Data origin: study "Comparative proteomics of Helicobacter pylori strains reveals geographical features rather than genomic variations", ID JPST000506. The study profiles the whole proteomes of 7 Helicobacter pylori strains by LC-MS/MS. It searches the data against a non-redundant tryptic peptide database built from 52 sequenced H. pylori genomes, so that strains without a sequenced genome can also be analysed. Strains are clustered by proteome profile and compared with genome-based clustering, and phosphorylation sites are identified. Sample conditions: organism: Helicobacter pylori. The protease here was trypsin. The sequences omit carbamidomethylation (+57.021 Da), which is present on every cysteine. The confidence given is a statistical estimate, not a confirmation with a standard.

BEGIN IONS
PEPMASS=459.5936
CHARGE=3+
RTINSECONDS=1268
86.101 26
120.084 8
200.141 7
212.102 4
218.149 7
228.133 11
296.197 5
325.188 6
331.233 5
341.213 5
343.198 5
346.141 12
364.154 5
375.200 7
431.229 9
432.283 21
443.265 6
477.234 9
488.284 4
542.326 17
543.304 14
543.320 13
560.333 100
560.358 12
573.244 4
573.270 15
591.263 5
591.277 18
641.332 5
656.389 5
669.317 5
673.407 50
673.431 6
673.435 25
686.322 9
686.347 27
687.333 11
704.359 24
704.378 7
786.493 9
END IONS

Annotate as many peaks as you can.
y2 +AK = 218.149 | y3 +I = 331.233 | y4 +T = 432.283 | y5 +Q = 560.333 | y6 +I = 673.431 | y7 +I = 786.493 | b3 +ESF = 364.154 | b4 +L = 477.234 | b5 +N = 591.277 | b6 +I = 704.359 | y2-H2O = 200.141 | y5-H2O = 542.326 | y5-NH3 = 543.320 | y6-NH3 = 656.389 | b3-H2O = 346.141 | b5-H2O = 573.270 | b6-H2O = 686.347 | b6-NH3 = 687.333 | LN internal = 228.133 | IQT-H2O internal = 325.188 | IQT internal = 343.198 | FLN internal = 375.200 | FLNI internal = 488.284

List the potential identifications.
ESFLNIIQTIAK
Confidence: confident, 99%
Runners-up: -

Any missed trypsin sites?
The peptide contains none.